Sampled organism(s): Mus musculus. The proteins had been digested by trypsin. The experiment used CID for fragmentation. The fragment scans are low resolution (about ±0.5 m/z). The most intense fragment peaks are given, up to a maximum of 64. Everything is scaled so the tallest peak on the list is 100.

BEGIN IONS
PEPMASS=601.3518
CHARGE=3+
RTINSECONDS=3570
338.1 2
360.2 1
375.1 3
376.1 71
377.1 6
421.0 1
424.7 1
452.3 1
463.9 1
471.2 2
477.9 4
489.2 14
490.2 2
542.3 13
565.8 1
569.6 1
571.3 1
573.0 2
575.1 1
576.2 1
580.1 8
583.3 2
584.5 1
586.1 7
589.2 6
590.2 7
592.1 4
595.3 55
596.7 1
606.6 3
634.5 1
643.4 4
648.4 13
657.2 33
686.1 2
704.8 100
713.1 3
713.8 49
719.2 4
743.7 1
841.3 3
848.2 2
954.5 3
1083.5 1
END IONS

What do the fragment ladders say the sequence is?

The precursor m/z of 601.3518 at charge 3+ translates to a neutral mass of 1801.034 Da.

Take water plus a proton (19.018) as the start and read the y series from the C-terminus:
y1 376.1: +357.1 = K(+229.16)
y2 489.2: +113.1 = L/I
y3 590.2: +101.0 = T
y4 719.2: +129.0 = E
y5 848.2: +129.0 = E
Gap from the last y ion to MH+: 953.8 = unidentified residues

b series, read from the N-terminus, starting from a proton (1.007):
b(n) 713.1: +712.1 = unidentified residues
b(n) 841.3: +128.2 = Q
b(n) 954.5: +113.2 = L/I

What the steps support is <gap 712.1>QLEETLK[+229.1629]; they leave the rest open. Mass does not tell L from I, so L stands for either.

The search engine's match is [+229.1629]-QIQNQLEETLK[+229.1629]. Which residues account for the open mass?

712.1 Da is [+229.1629]-QIQN, whose residues add up to 712.407.
Its calculated mass is 1801.035 Da, and the precursor gives 1801.034.

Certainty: 99%
Peaks accounted for:
376.1: y1
489.2: y2
590.2: y3
719.2: y4
848.2: y5
713.1: b4
841.3: b5
954.5: b6
477.9: b6++
542.3: b7++
606.6: b8++
657.2: b9++
713.8: b10++
648.4: b9-H2O++
704.8: b10-H2O++
595.3: p-H2O+++
377.1: y1 iso1
490.2: y2 iso1